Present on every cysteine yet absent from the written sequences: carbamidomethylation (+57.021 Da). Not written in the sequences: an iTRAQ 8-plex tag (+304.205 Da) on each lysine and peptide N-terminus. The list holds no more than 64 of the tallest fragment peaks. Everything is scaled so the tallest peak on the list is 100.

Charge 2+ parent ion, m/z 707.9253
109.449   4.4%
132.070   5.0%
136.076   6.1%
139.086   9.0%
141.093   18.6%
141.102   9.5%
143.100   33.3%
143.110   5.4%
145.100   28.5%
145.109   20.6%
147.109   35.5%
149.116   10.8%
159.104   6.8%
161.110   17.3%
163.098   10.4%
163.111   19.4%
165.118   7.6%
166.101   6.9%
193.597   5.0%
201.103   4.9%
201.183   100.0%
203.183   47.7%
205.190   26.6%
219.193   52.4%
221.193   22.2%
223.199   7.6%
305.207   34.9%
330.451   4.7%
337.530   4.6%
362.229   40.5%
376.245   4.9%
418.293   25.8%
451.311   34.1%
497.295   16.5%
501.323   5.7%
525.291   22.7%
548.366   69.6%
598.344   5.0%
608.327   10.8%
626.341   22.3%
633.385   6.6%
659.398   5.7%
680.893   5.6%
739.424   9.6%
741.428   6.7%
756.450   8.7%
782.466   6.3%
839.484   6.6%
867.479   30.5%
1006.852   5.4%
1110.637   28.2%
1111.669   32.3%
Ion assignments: 136.076 -> imm Y; 305.207 -> whole tag; 362.229 -> b1; 451.311 -> y1; 497.295 -> a2; 525.291 -> b2; 548.366 -> y2; 598.344 -> a3; 608.327 -> b3-H2O; 626.341 -> b3; 659.398 -> y3-NH3; 739.424 -> b4; 839.484 -> a5; 867.479 -> b5
Sequence: GYTLQPK - secure
PTMs: only the fixed ones
Error: -5.7 ppm
Intensity explained: 32%
Bond coverage: 6 of 6
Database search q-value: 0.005
Residues whose order the peaks leave open: none

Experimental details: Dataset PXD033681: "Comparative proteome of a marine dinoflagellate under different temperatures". The sample derives from Prorocentrum donghaiense. The protein sample was treated with trypsin for digestion. The measurements used Q Exactive as the mass spectrometer and HCD for fragmentation.